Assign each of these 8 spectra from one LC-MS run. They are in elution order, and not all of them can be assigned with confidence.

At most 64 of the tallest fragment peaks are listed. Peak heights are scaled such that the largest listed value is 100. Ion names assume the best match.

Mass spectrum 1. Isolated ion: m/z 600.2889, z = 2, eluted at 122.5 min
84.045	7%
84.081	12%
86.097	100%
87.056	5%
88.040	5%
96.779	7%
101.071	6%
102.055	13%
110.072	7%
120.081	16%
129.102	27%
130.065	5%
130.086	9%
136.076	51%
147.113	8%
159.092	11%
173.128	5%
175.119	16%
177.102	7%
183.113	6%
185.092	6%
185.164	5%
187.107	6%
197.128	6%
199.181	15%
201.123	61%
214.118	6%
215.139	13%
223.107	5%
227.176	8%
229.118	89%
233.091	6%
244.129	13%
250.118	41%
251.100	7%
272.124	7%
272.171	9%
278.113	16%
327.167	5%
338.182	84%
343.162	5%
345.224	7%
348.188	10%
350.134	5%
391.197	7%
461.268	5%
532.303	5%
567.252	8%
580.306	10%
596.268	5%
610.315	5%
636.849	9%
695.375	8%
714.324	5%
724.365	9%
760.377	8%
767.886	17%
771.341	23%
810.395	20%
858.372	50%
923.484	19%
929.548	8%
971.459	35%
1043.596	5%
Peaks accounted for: y1 +R (175.119) | y2 +Y (338.182) | y4 +NN(+0.98) (567.252) | y5 +F (714.324) | y6 +G (771.341) | y7 +S (858.372) | y8 +I (971.459) | b2 +VE (229.118) | a2 (201.123) | imm E-H2O (84.045) | imm L/I (86.097) | imm N (87.056) | imm E (102.055) | imm F (120.081) | imm Y (136.076)
Possible sequences:
1) VEISGFNN(+0.98)YR: 95%
2) VEISGFN(+0.98)NYR: 5%
Too few site-determining ions to place the modification firmly.
PTMs: deamidation on N8
Theoretical neutral mass: 1198.5619 Da
Mass error: +1.2 ppm
Bonds covered: 7 of 9
Neutral mass: 1198.563 Da

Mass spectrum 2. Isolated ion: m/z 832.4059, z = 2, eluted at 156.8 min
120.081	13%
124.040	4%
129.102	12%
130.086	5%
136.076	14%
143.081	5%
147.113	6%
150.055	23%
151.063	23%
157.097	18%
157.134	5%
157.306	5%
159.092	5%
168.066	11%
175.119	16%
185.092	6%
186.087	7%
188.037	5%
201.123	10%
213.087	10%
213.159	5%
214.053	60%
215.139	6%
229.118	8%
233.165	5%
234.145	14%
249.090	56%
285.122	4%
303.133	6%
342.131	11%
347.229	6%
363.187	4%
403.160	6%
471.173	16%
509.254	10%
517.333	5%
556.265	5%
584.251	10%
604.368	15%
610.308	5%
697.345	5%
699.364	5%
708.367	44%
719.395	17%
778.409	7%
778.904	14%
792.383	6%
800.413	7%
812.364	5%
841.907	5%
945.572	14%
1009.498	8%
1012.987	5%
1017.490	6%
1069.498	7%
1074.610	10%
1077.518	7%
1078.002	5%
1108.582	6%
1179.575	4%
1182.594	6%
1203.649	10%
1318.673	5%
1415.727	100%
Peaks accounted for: -
Possible sequences: no reliable match
Neutral mass: 1662.797 Da

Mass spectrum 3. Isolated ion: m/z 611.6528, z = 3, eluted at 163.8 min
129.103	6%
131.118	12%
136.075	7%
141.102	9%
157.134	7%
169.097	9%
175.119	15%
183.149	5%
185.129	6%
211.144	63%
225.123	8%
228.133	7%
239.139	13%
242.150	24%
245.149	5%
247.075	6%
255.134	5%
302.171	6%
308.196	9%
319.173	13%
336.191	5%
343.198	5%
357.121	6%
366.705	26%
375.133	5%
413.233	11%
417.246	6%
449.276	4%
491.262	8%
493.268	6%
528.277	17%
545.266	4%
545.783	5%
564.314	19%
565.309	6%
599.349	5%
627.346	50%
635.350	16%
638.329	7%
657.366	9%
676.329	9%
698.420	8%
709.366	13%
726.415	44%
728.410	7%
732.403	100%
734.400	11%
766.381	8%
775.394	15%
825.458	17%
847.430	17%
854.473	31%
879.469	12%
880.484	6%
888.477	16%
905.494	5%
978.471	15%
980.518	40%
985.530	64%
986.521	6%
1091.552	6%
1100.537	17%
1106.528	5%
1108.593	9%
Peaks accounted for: y1 +R (175.119) | y3 +LE (417.246) | y4 +F (564.314) | y5 +A (635.350) | y6 +P (732.403) | y6++ (366.705) | y7 +D (847.430) | y8 +M (978.471) | y9 +Q (1106.528) | b4 (528.277) | b5 +V (627.346) | b6 +V (726.415) | b7 +Q (854.473) | b9 +MD (1100.537) | a5 (599.349) | a6 (698.420) | PA-CO internal (141.102) | PA internal (169.097) | VQ internal (228.133) | MD internal (247.075) | QMD internal (375.133)
Possible sequences:
1) ERLQ(+0.98)VVQMDPAFLER picked at isotope +1: 90%
PTMs: deamidation on Q4
Theoretical neutral mass: 1830.9298 Da
Bonds covered: 10 of 14
Neutral mass: 1831.937 Da (M+1 peak)

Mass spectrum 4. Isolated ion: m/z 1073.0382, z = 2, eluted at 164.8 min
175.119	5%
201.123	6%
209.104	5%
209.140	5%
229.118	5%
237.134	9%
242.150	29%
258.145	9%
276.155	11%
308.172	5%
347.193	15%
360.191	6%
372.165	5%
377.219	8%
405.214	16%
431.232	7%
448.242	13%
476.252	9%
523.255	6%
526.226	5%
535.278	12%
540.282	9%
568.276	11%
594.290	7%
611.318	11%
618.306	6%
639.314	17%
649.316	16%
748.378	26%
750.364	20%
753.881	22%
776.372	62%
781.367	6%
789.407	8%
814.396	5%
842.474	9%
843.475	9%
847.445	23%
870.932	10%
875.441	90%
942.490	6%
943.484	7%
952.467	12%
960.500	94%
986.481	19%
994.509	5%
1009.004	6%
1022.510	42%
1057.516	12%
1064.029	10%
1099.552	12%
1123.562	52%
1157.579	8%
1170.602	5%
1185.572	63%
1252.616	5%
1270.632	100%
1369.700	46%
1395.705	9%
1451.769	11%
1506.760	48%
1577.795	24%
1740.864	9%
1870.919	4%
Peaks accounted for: -
Possible sequences: unknown
Neutral mass: 2144.062 Da

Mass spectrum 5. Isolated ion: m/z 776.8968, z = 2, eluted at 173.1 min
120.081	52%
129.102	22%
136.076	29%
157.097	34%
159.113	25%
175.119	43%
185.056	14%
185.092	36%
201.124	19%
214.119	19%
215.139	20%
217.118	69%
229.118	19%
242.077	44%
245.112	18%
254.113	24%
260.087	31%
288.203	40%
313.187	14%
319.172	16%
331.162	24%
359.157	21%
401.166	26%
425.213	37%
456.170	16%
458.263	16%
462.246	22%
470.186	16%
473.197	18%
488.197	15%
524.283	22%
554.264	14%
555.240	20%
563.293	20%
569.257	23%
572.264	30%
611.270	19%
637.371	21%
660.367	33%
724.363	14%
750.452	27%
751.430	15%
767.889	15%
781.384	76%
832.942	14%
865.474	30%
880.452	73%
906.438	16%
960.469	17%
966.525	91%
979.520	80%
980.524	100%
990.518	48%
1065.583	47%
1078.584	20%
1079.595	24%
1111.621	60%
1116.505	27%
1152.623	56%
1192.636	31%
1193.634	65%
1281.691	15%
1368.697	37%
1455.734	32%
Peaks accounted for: y1 +R (175.119) | y3 +GS (319.172) | y6 +LYE (724.363) | y7 +G (781.384) | y8 +V (880.452) | y9 +V (979.520) | y10 +V (1078.584) | b3 +DSG (260.087) | b4 +V (359.157) | b2-H2O (185.056) | b3-H2O (242.077) | b5-H2O (456.170) | b6-H2O (555.240) | a4 (331.162) | imm Y (136.076) | y9 iso1 (980.524) | y10 iso1 (1079.595)
Possible sequences:
1) DSGVDVVVGLYEGSR picked at isotope +1: 90%
PTMs: none
Theoretical neutral mass: 1550.7577 Da
Bonds covered: 9 of 14
Neutral mass: 1551.779 Da (M+1 peak)

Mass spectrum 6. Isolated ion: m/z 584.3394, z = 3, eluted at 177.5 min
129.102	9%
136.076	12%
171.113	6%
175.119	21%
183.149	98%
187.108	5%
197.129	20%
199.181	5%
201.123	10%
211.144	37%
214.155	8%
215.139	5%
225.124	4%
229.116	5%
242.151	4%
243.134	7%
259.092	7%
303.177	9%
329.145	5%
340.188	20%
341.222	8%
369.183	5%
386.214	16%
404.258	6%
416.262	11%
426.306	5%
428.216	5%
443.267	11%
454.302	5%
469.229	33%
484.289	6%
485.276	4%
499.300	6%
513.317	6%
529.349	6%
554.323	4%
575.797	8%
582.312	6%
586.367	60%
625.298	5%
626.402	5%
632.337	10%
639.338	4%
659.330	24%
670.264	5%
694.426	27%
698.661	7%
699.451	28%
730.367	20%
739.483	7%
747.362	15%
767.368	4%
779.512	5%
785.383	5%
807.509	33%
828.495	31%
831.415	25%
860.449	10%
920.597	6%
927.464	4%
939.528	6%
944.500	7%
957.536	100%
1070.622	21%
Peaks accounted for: y1 +R (175.119) | y3 +PN (386.214) | y4 +L (499.300) | y5 +C(+57.02) (659.330) | y6 +A (730.367) | y7 +T (831.415) | y8 +L (944.500) | b4 (484.289) | b6 +PL (694.426) | b7 +L (807.509) | b7++ (404.258) | b8 +L (920.597) | y8-NH3 (927.464) | a7 (779.512)
Possible sequences:
1) VRD(+14.02)VPLLLTAC(+57.02)LPNR: 50%
2) VR(+14.02)DVPLLLTAC(+57.02)LPNR: 35%
Too few site-determining ions to place the modification firmly.
Neutral mass: 1749.996 Da

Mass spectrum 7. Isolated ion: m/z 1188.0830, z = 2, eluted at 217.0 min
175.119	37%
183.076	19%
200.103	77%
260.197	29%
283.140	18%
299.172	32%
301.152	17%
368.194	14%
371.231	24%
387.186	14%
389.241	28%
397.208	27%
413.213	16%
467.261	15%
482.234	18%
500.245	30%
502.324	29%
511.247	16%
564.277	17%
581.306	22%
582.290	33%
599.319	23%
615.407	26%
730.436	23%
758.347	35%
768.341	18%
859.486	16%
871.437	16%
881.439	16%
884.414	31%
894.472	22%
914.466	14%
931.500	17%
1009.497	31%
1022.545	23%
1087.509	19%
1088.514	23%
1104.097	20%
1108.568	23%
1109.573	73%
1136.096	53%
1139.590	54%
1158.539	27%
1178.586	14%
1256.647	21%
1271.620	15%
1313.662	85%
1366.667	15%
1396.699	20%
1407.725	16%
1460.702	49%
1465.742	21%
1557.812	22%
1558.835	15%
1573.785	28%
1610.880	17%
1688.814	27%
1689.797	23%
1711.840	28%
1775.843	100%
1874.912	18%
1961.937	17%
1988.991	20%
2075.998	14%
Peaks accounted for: y2 +IK (260.197) | y3 +E (389.241) | y4 +L (502.324) | y5 +L (615.407) | y6 +D (730.436) | y7 +E (859.486) | y8 +Y (1022.545) | y9 +S (1109.573) | y10 +F (1256.647) | y11 +G (1313.662) | y12 +M(+15.99) (1460.702) | y13 +L (1573.785) | y14 +D (1688.814) | y15 +S (1775.843) | y16 +V (1874.912) | y17 +S (1961.937) | y18 +N (2075.998) | b2 +AQ (200.103) | b3 +V (299.172) | b4 +N (413.213) | b5 +S (500.245) | b6 +V (599.319) | b9 +SDL (914.466) | y3-H2O (371.231) | y12-CH4SO (1396.699) | y15-CH4SO (1711.840) | b2-NH3 (183.076) | b5-H2O (482.234) | b6-H2O (581.306) | b6-NH3 (582.290) | p-H2O++ (1178.586) | VNS-H2O internal (283.140) | VNS internal (301.152)
Possible sequences:
1) AQVNSVSDLM(+15.99)GFSYEDLLEIK picked at isotope +1: 99%
PTMs: oxidation on M10
Theoretical neutral mass: 2373.1410 Da
Bonds covered: 18 of 20
Neutral mass: 2374.151 Da (M+1 peak)

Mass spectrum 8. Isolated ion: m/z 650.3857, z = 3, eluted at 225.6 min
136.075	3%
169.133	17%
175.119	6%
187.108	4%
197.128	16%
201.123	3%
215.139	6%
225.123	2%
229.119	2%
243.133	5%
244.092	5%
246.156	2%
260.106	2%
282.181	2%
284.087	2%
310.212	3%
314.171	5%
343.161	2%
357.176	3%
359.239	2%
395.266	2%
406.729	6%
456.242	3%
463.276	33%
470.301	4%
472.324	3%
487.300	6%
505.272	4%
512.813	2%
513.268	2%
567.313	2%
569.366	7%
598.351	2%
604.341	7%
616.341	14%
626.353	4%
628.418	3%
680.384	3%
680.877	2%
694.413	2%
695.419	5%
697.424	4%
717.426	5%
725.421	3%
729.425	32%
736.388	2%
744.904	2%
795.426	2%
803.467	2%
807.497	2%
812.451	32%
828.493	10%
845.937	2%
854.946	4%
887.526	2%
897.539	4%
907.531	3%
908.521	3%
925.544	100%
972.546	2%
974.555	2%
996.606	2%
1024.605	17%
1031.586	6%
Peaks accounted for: y1 +R (175.119) | y2 +A (246.156) | y3 +I (359.239) | y4 +Q (487.300) | y5 +E (616.341) | y6 +L (729.425) | y7 +V (828.493) | b4 (470.301) | b5 +V (569.366) | b6 +Q (697.424) | b7 +D (812.451) | b7++ (406.729) | b8 +L (925.544) | b8++ (463.276) | b9 +V (1024.605) | b2-H2O (282.181) | b7-NH3 (795.426) | b8-H2O (907.531) | a8 (897.539) | a9 (996.606) | VP-CO internal (169.133) | VP internal (197.128) | DL-CO internal (201.123) | LE-CO internal (215.139) | LE-H2O internal (225.123) | DL internal (229.119) | LE internal (243.133) | QD internal (244.092) | LVP internal (310.212) | VQD internal (343.161) | QDL internal (357.176) | LVQD internal (456.242) | PVLEQ internal (567.313)
Possible sequences:
1) K(+58.01)IGLVQDLVPVLEQIAR: 70%
Neutral mass: 1948.135 Da

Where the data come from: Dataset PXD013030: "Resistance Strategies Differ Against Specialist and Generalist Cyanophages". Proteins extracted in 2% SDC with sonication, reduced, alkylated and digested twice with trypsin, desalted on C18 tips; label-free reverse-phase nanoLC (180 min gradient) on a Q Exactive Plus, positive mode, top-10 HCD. The sample: organism: Synechococcus; treatment: cyanophage infection. Protein digestion was performed with trypsin. Fragmentation method: HCD.